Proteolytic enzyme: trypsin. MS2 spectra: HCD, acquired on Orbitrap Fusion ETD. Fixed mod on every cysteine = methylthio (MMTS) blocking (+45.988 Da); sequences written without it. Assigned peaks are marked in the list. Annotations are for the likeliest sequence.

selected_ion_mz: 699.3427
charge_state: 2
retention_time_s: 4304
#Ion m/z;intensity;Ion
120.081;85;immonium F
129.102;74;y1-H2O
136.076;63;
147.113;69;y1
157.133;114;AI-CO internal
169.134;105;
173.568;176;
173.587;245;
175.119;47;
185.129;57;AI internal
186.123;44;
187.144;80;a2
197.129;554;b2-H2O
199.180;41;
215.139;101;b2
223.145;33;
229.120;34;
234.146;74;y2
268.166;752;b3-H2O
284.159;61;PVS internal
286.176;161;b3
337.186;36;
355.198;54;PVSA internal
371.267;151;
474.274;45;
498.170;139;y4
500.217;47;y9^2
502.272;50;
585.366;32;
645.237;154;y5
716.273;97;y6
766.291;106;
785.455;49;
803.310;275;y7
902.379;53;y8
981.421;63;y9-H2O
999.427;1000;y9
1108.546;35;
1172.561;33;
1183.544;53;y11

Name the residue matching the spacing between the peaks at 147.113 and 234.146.
Difference 87.033, in line with serine (S) (residue mass 87.032).

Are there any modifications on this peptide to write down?
No, there is none to report.

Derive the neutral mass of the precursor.
First m/z − 1.00728, then × 2: 1396.671 Da.

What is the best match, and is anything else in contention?
  LTAIPVSAFCDSK: 99%

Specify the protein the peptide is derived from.
Kynurenine--oxoglutarate transaminase 3 (Kyat3, Q71RI9), residues 408 to 420.

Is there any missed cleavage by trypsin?
Zero.